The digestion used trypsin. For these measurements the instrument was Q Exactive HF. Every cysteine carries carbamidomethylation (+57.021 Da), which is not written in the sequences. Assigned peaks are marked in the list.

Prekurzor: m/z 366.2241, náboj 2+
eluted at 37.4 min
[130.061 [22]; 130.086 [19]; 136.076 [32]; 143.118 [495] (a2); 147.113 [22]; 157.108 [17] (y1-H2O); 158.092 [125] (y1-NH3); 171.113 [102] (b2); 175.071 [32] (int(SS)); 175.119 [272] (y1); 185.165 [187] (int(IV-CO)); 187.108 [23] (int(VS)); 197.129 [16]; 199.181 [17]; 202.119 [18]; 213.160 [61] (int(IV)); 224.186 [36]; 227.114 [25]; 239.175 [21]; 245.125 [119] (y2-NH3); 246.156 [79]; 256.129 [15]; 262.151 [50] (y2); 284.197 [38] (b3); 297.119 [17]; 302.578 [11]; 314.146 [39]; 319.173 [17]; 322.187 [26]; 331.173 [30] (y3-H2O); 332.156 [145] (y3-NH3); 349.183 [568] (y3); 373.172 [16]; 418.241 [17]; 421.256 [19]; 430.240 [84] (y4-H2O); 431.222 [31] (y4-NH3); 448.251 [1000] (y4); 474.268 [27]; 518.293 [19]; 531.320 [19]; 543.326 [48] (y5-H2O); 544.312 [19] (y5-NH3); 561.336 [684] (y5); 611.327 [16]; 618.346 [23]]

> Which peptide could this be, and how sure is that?
1. GLIVSSR, 99%

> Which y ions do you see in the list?
y1, y2, y3, y4 and y5.

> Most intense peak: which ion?
m/z 448.251 is identified as y4, representing the last 4 residues (VSSR), charge 1+.

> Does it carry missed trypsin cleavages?
None present.